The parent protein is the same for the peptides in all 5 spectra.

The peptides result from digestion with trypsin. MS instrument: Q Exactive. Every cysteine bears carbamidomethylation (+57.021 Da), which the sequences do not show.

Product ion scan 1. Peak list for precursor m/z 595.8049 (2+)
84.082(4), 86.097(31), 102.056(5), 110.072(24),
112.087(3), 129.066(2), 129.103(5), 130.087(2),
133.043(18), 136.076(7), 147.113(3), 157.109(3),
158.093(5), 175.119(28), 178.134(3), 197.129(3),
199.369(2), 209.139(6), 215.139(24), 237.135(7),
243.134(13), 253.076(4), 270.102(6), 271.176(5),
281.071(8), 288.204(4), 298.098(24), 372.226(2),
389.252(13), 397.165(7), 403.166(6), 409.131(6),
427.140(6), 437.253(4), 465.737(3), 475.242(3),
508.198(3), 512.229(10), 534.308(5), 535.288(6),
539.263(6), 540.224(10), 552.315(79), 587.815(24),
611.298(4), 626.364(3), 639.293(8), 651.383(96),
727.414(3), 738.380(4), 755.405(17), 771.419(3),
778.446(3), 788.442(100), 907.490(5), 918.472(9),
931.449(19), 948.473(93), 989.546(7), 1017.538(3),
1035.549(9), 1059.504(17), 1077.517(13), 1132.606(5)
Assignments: y1 = 175.119, y2 = 288.204, y3 = 389.252, y4 = 552.315, y5 = 651.383, y6 = 788.442, y7 = 948.473, y8 = 1077.517, y8²⁺ = 539.263, b2 = 243.134, b3 = 403.166, b4 = 540.224, b5 = 639.293, y1-H2O = 157.109, y1-NH3 = 158.093, y2-NH3 = 271.176, y3-NH3 = 372.226, y4-H2O = 534.308, y4-NH3 = 535.288, y6-NH3 = 771.419, y7-NH3 = 931.449, y7-H2O²⁺ = 465.737, y8-H2O = 1059.504, a2 = 215.139, a4 = 512.229, a5 = 611.298, internal HV-CO = 209.139, internal HV = 237.135, internal CH-CO = 270.102, internal CH = 298.098, internal CHV = 397.165, internal ECH-H2O = 409.131, internal ECH = 427.140, imm. L/I = 86.097, imm. E = 102.056, imm. H = 110.072, imm. R-NH3 = 112.087, imm. C(cam) = 133.043, imm. Y = 136.076
First choice: LECHVYTIR
Reliability: very high
Alternatives: none in contention
Apparently also in the isolation window: RQEVIEYVR/2 at m/z 596.33, with y3 = 437.253, b5 = 626.364, b6 = 755.405, y6 = 778.446, y7 = 907.490, b7 = 918.472, b8 = 1017.538, y8 = 1035.549

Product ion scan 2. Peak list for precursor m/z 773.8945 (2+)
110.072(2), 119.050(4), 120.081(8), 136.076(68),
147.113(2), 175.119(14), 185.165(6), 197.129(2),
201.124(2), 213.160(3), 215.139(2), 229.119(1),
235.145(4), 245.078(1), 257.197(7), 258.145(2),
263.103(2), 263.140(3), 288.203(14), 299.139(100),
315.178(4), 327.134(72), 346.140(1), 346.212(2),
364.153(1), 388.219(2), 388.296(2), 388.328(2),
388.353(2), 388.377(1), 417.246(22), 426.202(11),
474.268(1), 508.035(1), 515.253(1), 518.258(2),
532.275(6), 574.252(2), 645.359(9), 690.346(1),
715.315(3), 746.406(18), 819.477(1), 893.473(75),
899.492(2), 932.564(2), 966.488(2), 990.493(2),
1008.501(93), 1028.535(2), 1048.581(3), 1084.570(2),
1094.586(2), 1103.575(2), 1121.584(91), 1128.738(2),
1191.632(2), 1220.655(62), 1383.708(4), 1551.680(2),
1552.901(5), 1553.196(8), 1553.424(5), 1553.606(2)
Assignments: y1 = 175.119, y2 = 288.203, y3 = 417.246, y4 = 532.275, y5 = 645.359, y6 = 746.406, y7 = 893.473, y8 = 1008.501, y9 = 1121.584, y10 = 1220.655, y11 = 1383.708, b2 = 327.134, b3 = 426.202, y8-H2O = 990.493, y9-H2O = 1103.575, a2 = 299.139, internal VI-CO = 185.165, internal TL-H2O = 197.129, internal ID-CO = 201.124, internal VI = 213.160, internal TL = 215.139, internal ID = 229.119, internal YV-CO = 235.145, internal DE = 245.078, internal DF = 263.103, internal YV = 263.140, internal DFT-H2O = 346.140, internal DFT = 364.153, imm. F = 120.081, imm. Y = 136.076
First choice: YYVIDFTLDELR
Reliability: very high
Alternatives: none in contention

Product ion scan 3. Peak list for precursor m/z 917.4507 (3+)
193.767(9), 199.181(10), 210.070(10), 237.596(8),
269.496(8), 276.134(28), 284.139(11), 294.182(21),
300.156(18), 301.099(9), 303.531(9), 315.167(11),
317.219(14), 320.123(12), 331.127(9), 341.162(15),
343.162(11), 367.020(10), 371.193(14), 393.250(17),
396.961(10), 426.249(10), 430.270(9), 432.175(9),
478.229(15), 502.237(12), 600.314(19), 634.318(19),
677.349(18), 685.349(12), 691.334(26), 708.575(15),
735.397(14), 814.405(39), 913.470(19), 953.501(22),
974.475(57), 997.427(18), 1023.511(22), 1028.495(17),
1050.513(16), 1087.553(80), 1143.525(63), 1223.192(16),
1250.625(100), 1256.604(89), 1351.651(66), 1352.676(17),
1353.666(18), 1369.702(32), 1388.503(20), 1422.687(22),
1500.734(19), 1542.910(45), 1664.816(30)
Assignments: y3 = 317.219, y7 = 677.349, y8 = 814.405, y9 = 913.470, y10 = 1028.495, y11 = 1143.525, y12 = 1256.604, y13 = 1369.702, y13²⁺ = 685.349, y14 = 1500.734, b4 = 478.229, b6 = 634.318, b7 = 691.334, b9 = 974.475, b10 = 1087.553, b11 = 1250.625, y13-NH3 = 1352.676, y19-NH3²⁺ = 1050.513, internal PW = 284.139, internal GPW = 341.162, internal ADGV = 343.162
First choice: KYADGVGPWIYMLIDDVHSSADAVK
Reliability: high
Alternatives: none in contention

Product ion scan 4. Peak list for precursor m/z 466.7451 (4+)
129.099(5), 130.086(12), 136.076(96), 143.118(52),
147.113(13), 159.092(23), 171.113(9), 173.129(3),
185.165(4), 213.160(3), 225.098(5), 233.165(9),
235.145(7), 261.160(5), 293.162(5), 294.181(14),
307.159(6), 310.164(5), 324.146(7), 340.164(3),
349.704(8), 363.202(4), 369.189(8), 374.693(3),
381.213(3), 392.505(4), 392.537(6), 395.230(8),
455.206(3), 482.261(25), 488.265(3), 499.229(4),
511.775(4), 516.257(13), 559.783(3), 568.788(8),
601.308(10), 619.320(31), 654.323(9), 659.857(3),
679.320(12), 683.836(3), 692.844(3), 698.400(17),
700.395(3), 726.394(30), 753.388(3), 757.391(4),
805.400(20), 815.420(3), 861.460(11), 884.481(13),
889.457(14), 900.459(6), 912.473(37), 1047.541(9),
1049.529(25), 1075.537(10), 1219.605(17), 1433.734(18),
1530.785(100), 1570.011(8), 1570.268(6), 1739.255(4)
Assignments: y1 = 147.113, y2 = 294.181, y3 = 395.230, y4 = 482.261, y5 = 619.320, y5²⁺ = 310.164, y6 = 805.400, y10²⁺ = 659.857, y11 = 1433.734, y12 = 1530.785, b2 = 171.113, y1-NH3 = 130.086, y5-H2O = 601.308, y12-NH3²⁺ = 757.391, a2 = 143.118, internal HS = 225.098, internal WH = 324.146, internal PDR = 369.189, internal PDRF = 516.257, internal PDRFPL = 726.394, imm. Y = 136.076, imm. W = 159.092
First choice: AVYPDRFPLWHSTFK
Reliability: very high
Alternatives: none in contention

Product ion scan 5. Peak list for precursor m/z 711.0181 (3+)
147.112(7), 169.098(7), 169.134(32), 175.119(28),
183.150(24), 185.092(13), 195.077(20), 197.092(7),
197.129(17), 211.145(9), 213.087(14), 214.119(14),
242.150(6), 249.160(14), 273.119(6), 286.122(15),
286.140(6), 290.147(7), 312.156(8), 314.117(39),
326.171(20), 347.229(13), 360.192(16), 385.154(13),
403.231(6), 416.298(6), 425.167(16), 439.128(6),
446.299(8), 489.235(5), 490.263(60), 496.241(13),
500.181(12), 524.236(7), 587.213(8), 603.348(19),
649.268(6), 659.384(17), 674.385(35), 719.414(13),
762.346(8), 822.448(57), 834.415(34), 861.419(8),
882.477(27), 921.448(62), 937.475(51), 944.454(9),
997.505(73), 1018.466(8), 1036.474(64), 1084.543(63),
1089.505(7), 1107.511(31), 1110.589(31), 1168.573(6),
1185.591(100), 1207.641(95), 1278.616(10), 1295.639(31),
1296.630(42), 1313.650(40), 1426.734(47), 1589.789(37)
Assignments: y1 = 175.119, y3 = 416.298, y5 = 659.384, y6 = 822.448, y7 = 937.475, y8 = 1084.543, y9 = 1185.591, y10 = 1313.650, y11 = 1426.734, y12 = 1589.789, y9-NH3 = 1168.573, y10-H2O = 1295.639, y10-NH3 = 1296.630, b2-H2O = 213.087, b4-H2O = 425.167, b5-H2O = 524.236, internal DPV = 312.156, internal PVY = 360.192, internal LQTF = 490.263
First choice: ETDPVYLQTFDYNELKR
Reliability: very high
Alternatives: none in contention

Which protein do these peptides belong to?
glycerophosphodiester phosphodiesterase (glpQ, A0AAE6IW36, Treponema phagedenis).

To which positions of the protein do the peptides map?
YYVIDFTLDELR (97-108), AVYPDRFPLWHSTFK (125-139), ETDPVYLQTFDYNELKR (196-212), KYADGVGPWIYMLIDDVHSSADAVK (267-291), LECHVYTIR (304-312).

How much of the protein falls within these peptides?
Of the 357 residues in the protein, the peptides cover 78, or 22%.